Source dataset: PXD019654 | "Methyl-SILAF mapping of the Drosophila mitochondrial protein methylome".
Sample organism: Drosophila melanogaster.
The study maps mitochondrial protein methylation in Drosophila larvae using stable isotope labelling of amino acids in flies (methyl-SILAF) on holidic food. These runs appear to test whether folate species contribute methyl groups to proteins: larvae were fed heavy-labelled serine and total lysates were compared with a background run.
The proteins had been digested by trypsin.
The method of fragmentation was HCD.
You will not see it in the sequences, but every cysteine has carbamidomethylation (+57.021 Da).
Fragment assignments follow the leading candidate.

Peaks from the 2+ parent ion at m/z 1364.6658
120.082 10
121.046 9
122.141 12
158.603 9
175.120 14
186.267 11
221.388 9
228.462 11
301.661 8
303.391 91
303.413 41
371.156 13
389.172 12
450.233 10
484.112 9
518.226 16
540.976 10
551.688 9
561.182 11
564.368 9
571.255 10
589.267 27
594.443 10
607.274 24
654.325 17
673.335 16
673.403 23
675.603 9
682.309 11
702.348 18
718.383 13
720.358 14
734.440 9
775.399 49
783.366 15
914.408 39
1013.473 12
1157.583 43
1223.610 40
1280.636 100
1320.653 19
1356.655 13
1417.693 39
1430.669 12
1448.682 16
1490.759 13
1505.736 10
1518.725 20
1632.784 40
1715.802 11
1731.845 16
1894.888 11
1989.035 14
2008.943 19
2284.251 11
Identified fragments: 175.120 -> y1 +R; 654.325 -> y5; 783.366 -> y6 +E; 914.408 -> y7 +M; 1013.473 -> y8 +V; 1223.610 -> y10 +PL; 1280.636 -> y11 +G; 1417.693 -> y12 +H; 1518.725 -> y13 +T; 1632.784 -> y14 +N; 1731.845 -> y15 +V; 2008.943 -> y17 +NY; 389.172 -> b4; 607.274 -> b6 +FA; 720.358 -> b7 +I; 1448.682 -> b13; 371.156 -> b4-H2O; 518.226 -> b5-H2O; 589.267 -> b6-H2O; 702.348 -> b7-H2O; 1430.669 -> b13-H2O; 120.082 -> imm F
Likeliest peptide: SATEFAINYVNTHGPLVMETNTYR
Certainty: 0.99
Elemental formula: C120H182N32O39S
Calculated monoisotopic mass: 2727.2963 Da
Bond coverage: 14 of 23
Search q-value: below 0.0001
Neutral mass: 2727.317 Da
Order not shown by the fragments: S1-E4, F5-A6, N8-Y9, P15-L16, T20-Y23